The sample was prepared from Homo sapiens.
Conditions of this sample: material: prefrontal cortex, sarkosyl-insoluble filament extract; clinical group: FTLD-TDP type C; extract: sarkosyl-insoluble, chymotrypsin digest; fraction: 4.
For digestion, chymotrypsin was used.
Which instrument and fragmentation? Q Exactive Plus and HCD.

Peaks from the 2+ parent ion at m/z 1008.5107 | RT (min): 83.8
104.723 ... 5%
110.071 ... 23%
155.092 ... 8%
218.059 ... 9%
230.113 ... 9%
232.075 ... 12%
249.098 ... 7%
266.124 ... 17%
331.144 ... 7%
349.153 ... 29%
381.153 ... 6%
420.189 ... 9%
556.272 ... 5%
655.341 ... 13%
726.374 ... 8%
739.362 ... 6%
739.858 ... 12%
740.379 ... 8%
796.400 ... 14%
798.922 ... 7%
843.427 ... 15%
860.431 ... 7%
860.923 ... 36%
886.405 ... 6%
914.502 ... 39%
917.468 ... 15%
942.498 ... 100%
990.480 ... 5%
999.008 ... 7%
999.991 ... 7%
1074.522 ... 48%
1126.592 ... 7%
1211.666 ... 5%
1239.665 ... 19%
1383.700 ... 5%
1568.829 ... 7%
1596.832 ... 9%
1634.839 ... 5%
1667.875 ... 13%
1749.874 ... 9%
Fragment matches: 349.153 y3 +C[Carbamidomethyl]GL; 420.189 y4 +A; 1074.522 y11; 230.113 b2 +TQ; 843.427 b7; 942.498 b8 +V; 1126.592 b10 +PS; 1239.665 b11 +L; 1596.832 b15; 798.922 b15++; 1667.875 b16 +A; 331.144 y3-H2O; 740.379 b14-H2O++; 914.502 a8; 1211.666 a11; 1568.829 a15; 999.991 parent-NH3++; 218.059 int. C[Carbamidomethyl]G; 232.075 int. AC[Carbamidomethyl]; 556.272 int. PSLGSN
Best hit: TQISREQVPSLGSNVAC[Carbamidomethyl]GL
Estimated confidence: 0.90
Runners-up: none close
Mods: carbamidomethylation on C17; Precursor error: -1.9 ppm; Matched intensity: 63%; Bonds covered: 7 of 18; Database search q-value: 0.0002; Organism: Homo sapiens; Precursor neutral mass: 2015.007 Da